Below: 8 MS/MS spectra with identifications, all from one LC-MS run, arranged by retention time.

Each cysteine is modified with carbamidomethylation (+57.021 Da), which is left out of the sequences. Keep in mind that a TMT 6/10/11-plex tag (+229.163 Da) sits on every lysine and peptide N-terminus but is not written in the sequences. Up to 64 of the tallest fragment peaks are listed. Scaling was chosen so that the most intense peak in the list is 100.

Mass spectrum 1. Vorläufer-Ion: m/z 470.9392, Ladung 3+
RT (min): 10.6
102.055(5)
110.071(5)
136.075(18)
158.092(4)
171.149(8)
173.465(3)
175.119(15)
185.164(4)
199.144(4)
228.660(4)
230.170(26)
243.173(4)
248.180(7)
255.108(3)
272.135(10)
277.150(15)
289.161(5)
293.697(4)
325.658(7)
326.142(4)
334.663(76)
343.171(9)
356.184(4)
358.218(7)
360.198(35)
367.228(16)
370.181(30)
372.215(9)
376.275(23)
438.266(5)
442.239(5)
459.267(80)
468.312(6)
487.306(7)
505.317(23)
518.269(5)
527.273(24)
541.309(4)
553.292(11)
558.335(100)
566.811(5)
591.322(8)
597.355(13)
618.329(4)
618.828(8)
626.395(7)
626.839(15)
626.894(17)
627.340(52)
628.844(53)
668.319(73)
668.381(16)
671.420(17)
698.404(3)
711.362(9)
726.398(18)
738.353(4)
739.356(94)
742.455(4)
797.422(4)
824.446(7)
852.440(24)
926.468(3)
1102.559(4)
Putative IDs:
* VREEYEK | probable, 90%
Protein's organism: Chaetomium thermophilum
Peak annotations:
102.055 immonium E
136.075 immonium Y
230.170 whole tag
243.173 b2++
372.215 b4++
376.275 y1+
468.312 b2-NH3+
487.306 y2-H2O+
505.317 y2+
518.269 b6++
597.355 b3-NH3+
668.381 y3+
726.398 b4-NH3+
797.422 y4+
926.468 y5+
Further peaks fit a co-eluting peptide: HADDAIVVANR/3 at m/z 470.59, with y1+ 175.119, y2+ 289.161, y3+ 360.198, b2+ 438.266, y4+ 459.267, b3+ 553.292, y5+ 558.335, b4+ 668.319, y6+ 671.420, b5+ 739.356, y7+ 742.455, b6+ 852.440

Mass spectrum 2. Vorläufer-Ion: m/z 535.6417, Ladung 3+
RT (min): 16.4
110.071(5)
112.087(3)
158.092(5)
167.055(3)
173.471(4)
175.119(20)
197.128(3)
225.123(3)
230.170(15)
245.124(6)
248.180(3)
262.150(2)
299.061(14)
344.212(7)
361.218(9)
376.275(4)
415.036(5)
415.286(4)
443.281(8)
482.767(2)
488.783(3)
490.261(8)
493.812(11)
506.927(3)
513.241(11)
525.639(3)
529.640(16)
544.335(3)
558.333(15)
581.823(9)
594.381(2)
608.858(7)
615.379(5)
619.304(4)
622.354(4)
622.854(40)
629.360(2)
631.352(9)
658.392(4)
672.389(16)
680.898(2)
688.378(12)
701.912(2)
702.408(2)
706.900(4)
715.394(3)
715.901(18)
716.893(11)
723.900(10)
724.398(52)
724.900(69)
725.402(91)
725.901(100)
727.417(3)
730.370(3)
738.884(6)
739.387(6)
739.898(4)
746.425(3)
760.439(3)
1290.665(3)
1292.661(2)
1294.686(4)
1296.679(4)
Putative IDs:
* NVWKEEVSR | secure, 99%
Protein's organism: Chaetomium thermophilum
Peak annotations:
112.087 immonium R-NH3
158.092 y1-NH3+
175.119 y1+
230.170 whole tag
245.124 y2-NH3+
262.150 y2+
344.212 b1+
361.218 y3+
415.286 a2+
443.281 b2+
488.783 y6++
490.261 y4+
493.812 b4++
529.640 p-H2O+++
558.333 b5++
581.823 y7++
619.304 y5+
622.354 y8-H2O++
622.854 b6++
629.360 b3+
631.352 y8++
672.389 b7++
706.900 b8-H2O++
715.901 b8++

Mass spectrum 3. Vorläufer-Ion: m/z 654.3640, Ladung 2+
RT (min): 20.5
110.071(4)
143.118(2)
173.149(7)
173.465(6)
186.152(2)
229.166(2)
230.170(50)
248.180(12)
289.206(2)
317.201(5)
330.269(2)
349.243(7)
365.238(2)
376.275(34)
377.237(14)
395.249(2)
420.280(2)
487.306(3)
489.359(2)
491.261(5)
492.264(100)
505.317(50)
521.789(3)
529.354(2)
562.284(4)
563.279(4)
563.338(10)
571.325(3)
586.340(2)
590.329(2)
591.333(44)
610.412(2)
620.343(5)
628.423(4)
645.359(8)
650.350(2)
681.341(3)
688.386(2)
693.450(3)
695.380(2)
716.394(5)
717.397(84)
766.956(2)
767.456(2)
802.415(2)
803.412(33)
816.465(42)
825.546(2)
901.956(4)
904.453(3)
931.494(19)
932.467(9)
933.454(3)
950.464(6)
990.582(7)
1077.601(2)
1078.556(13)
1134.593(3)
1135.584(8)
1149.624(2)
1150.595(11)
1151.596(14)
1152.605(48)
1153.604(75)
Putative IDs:
* FDVPDEK | secure, 99%
Protein's organism: Chaetomium thermophilum
Peak annotations:
230.170 whole tag
349.243 a1+
376.275 y1+
377.237 b1+
487.306 y2-H2O+
492.264 b2+
505.317 y2+
563.338 a3+
591.333 b3+
620.343 y3+
645.359 p-H2O++
688.386 b4+
717.397 y4+
803.412 b5+
816.465 y5+
931.494 y6+

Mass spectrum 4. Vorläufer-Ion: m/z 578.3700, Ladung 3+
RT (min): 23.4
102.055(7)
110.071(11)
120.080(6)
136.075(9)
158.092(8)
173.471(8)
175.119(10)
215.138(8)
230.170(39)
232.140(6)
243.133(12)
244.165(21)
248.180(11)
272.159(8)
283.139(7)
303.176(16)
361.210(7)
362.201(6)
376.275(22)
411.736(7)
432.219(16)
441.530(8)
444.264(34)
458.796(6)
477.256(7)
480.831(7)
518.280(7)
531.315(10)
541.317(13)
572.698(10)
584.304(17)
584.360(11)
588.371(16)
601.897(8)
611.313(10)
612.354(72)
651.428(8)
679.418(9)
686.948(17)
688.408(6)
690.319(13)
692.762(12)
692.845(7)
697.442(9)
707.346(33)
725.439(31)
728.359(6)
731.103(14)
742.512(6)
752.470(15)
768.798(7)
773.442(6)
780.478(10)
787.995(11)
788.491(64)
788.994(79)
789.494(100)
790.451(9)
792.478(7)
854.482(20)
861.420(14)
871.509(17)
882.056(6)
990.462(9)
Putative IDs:
* MAVIENLKK | probable, 90%
Protein's organism: Chaetomium thermophilum
Peak annotations:
102.055 immonium E
230.170 whole tag
361.210 b1+
376.275 y1+
480.831 y4++
531.315 b3+
572.698 p-NH3+++
601.897 y6++
651.428 y7++
679.418 b8++
686.948 y8++
773.442 b5+

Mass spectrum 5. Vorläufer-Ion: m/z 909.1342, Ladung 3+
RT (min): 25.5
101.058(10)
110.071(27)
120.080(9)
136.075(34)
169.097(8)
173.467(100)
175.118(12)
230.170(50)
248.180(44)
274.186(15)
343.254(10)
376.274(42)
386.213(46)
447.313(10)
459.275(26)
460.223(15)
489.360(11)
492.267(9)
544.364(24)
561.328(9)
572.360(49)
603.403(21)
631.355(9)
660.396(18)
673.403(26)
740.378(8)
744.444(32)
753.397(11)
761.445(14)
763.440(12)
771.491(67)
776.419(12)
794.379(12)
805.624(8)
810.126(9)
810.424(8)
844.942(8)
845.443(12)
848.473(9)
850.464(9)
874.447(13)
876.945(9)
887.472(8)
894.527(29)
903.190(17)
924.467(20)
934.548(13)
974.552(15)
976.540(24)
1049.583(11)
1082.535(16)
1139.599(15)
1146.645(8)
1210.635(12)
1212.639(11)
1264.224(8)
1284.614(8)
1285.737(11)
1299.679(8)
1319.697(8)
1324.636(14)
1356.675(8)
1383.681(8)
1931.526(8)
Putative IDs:
* M[Oxidation]LAVTSQYASESYDYPANLK | probable, 90%
Protein's organism: Chaetomium thermophilum
Peak annotations:
136.075 immonium Y
230.170 whole tag
376.274 y1+
489.360 y2+
561.328 b3+
603.403 y3+
660.396 b4+
761.445 b5+
771.491 y5+
848.473 b6+
934.548 y6+
976.540 b7+
1049.583 y7+
1139.599 b8+
1210.635 b9+
1212.639 y8+
1299.679 y9+

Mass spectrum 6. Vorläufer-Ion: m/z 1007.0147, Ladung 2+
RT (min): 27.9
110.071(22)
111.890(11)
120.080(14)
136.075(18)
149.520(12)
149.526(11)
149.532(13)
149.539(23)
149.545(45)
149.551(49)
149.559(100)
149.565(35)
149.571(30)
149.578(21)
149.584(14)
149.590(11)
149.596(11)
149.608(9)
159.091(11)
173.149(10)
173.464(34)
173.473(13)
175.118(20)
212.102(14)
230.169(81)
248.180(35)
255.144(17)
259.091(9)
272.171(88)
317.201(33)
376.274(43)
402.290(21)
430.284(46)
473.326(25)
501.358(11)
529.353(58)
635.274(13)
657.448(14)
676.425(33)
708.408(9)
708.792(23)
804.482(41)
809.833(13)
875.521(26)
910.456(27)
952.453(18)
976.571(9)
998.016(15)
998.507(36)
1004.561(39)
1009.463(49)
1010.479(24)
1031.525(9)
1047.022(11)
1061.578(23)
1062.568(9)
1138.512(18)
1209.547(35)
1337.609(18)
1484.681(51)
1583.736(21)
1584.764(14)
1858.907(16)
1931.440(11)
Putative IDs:
* SLVFQAEGPGYSFEPR | secure, 99%
Protein's organism: Chaetomium thermophilum
Peak annotations:
120.080 immonium F
136.075 immonium Y
175.118 y1+
212.102 internal-GPG
230.169 whole tag
255.144 y2-NH3+
272.171 y2+
317.201 b1+
402.290 a2+
430.284 b2+
501.358 a3+
529.353 b3+
676.425 b4+
804.482 b5+
875.521 b6+
952.453 y8+
998.016 p-H2O++
998.507 p-NH3++
1004.561 b7+
1009.463 y9+
1061.578 b8+
1138.512 y10+
1209.547 y11+
1337.609 y12+
1484.681 y13+
1583.736 y14+

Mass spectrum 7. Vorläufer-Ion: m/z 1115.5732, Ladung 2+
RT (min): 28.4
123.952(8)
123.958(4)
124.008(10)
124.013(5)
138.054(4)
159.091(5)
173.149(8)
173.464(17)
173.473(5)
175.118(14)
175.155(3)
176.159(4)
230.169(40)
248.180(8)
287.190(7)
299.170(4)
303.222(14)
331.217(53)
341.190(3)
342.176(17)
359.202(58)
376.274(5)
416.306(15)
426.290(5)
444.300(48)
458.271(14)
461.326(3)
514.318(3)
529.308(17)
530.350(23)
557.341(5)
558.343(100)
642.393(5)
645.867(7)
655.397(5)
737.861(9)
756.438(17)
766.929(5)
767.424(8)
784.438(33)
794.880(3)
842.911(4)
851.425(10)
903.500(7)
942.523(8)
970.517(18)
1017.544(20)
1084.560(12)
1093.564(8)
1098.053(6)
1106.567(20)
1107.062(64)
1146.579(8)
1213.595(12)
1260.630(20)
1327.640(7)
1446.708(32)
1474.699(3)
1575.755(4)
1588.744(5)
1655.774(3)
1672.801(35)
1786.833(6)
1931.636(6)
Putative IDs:
* TLNPEWNENFNIAVPSR | secure, 99%
Protein's organism: Chaetomium thermophilum
Peak annotations:
159.091 immonium W
175.118 y1+
230.169 whole tag
299.170 internal-NIA
303.222 a1+
331.217 b1+
341.190 y3-H2O+
342.176 y3-NH3+
359.202 y3+
416.306 a2+
426.290 b2-H2O+
444.300 b2+
458.271 y4+
529.308 y5+
530.350 a3+
558.343 b3+
642.393 y6+
655.397 b4+
756.438 y7+
784.438 b5+
903.500 y8+
942.523 a6+
970.517 b6+
1017.544 y9+
1084.560 b7+
1106.567 p-H2O++
1107.062 p-NH3++
1146.579 y10+
1213.595 b8+
1260.630 y11+
1327.640 b9+
1446.708 y12+
1474.699 b10+
1575.755 y13+
1588.744 b11+
1655.774 y14-NH3+
1672.801 y14+
1786.833 y15+

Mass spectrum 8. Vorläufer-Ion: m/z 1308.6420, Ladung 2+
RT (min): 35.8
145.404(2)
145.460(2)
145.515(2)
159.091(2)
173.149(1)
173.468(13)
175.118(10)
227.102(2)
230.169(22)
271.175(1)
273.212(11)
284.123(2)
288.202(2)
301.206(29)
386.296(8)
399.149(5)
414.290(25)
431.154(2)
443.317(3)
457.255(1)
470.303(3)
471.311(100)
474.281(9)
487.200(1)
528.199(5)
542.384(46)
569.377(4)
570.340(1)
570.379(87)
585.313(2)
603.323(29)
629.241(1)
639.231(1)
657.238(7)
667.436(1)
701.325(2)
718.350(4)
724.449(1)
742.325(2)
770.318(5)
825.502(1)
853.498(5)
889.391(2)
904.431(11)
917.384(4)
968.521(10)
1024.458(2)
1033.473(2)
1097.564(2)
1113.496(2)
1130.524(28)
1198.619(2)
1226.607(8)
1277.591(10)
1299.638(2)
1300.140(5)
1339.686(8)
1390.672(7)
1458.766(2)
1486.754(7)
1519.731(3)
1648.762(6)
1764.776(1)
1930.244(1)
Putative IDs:
* ALGVPGEDEELFPEWDEWLR | secure, 99%
Protein's organism: Chaetomium thermophilum
Peak annotations:
159.091 immonium W
175.118 y1+
227.102 internal-PE
230.169 whole tag
271.175 y2-NH3+
273.212 a1+
284.123 internal-PGE
288.202 y2+
301.206 b1+
386.296 a2+
399.149 internal-PGED
414.290 b2+
431.154 internal-EWD
443.317 a3+
457.255 y3-NH3+
471.311 b3+
474.281 y3+
487.200 internal-DEEL
542.384 a4+
570.379 b4+
585.313 y4-H2O+
603.323 y4+
657.238 internal-PGEDEE
667.436 b5+
701.325 y5-NH3+
718.350 y5+
724.449 b6+
825.502 a7+
853.498 b7+
904.431 y6+
968.521 b8+
1033.473 y7+
1097.564 b9+
1113.496 y8-NH3+
1130.524 y8+
1198.619 a10+
1226.607 b10+
1277.591 y9+
1299.638 p-H2O++
1300.140 p-H2O++ isotope
1339.686 b11+
1390.672 y10+
1458.766 a12+
1486.754 b12+
1648.762 y12+

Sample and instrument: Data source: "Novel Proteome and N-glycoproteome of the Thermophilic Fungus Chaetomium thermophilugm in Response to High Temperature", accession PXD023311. Material from Thermochaetoides thermophila was analysed. Conditions of this sample: strain: CGMCC 3.17990; material: mycelium; medium: CCM medium; time: 3 days growth; temperature: 30, 50 and 55 °C mixed in one TMT set; fraction: 7. Proteins were cut into peptides with trypsin. These are HCD spectra acquired on Q Exactive Plus.